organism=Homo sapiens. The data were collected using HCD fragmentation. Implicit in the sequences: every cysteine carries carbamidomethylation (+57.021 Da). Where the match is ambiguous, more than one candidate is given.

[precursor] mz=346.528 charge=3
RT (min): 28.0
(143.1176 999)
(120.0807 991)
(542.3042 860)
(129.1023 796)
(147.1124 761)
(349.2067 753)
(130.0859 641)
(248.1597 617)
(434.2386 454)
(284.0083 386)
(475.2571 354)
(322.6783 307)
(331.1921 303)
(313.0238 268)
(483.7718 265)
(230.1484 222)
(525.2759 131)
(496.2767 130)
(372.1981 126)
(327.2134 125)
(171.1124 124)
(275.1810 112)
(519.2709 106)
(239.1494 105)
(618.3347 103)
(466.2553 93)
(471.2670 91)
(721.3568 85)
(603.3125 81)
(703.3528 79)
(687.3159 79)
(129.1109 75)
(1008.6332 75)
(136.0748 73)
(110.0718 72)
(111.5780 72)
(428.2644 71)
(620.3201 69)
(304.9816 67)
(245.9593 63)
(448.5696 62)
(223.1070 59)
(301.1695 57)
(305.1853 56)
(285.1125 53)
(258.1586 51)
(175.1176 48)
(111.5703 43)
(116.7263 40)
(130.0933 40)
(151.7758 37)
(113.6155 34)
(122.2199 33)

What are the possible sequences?
AVRTNFTTK (confident, 99%)

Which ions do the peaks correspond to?
- a2, 143.1176
- imm(F), 120.0807
- b5, 542.3042
- y1-H2O, 129.1023
- y1, 147.1124
- y3, 349.2067
- y1-NH3, 130.0859
- y2, 248.1597
- y7^2, 434.2386
- y8-NH3^2, 475.2571
- y8^2, 483.7718
- y2-H2O, 230.1484
- b5-NH3, 525.2759
- y4, 496.2767
- internal-RTN, 372.1981
- b3, 327.2134
- b2, 171.1124
- internal-RTNF, 519.2709
- internal-VRTN, 471.2670
- b4, 428.2644